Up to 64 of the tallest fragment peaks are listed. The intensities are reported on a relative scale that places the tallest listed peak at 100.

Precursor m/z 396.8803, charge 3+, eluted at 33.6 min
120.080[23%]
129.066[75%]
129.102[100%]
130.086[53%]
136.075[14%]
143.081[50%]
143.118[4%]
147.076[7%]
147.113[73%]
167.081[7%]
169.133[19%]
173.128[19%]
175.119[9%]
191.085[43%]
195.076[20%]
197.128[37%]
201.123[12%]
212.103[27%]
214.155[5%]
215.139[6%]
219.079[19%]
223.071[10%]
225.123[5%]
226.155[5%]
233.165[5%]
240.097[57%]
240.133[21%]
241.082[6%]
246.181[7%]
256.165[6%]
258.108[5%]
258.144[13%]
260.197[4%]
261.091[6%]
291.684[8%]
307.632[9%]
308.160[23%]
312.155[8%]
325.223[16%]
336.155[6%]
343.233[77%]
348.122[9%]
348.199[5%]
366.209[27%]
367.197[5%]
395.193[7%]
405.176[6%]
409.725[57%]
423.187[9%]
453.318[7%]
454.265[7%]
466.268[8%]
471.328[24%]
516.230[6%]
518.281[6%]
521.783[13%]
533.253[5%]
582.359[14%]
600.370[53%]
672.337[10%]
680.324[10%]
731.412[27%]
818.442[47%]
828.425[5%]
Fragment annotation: 147.113 = y1 +K; 246.181 = y2 +V; 343.233 = y3 +P; 471.328 = y4 +K; 600.370 = y5 +E; 731.412 = y6 +M; 366.209 = y6(2+); 818.442 = y7 +S; 409.725 = y7(2+); 466.268 = y8(2+) +L; 258.108 = b2 +EQ; 129.102 = y1-H2O; 130.086 = y1-NH3; 325.223 = y3-H2O; 453.318 = y4-H2O; 582.359 = y5-H2O; 291.684 = y5-H2O(2+); 521.783 = y9-NH3(2+); 240.097 = b2-H2O; 241.082 = b2-NH3; 169.133 = int(PV-CO); 173.128 = int(LS-CO); 191.085 = int(SM-CO); 197.128 = int(PV); 201.123 = int(LS); 219.079 = int(SM); 226.155 = int(KP); 240.133 = int(EK-H2O); 258.144 = int(EK); 261.091 = int(ME); 348.122 = int(SME); 454.265 = int(EKPV)
Proposed sequence: EQLSMEKPVK
Conf.: 0.99
Mods: none
Chemical formula: C51H89N13O17S
Monoisotopic mass: 1187.6220 Da
Precursor mass error: -2.5 ppm
Backbone bonds with an ion: 8 of 9
Taxon: Marchantia polymorpha

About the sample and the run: Organism: Marchantia polymorpha. The digestion used trypsin. Mass spectrometer: Orbitrap Exploris 480. Fragmentation method: HCD.